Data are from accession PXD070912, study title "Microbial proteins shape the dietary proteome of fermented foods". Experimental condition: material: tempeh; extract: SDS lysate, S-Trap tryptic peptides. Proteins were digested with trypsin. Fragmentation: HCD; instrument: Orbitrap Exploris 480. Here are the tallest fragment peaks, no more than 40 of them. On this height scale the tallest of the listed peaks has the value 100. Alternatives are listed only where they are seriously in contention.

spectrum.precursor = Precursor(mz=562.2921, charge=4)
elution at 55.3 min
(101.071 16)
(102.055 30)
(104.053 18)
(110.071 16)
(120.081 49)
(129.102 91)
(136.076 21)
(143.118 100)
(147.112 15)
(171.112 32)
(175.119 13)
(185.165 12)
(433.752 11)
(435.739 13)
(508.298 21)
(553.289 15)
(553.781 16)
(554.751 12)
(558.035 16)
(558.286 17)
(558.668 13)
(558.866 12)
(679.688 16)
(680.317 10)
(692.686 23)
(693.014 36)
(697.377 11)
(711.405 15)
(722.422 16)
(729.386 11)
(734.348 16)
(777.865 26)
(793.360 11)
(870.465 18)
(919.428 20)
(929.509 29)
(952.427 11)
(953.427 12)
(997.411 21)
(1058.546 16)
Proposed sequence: AVDAFRSVENVEGN(+0.98)GGPGTIKK, tentative
Identified fragments:
mz,ion
143.118,a2
129.102,y1-H2O
120.081,Imm-F
693.014,y20^3 M+1
171.112,b2
102.055,Imm-E
929.509,y10
692.686,y20^3
558.286,prec-NH3^4 M+1
1058.546,y11
558.035,prec-NH3^4
147.112,y1
793.360,b16-H2O^2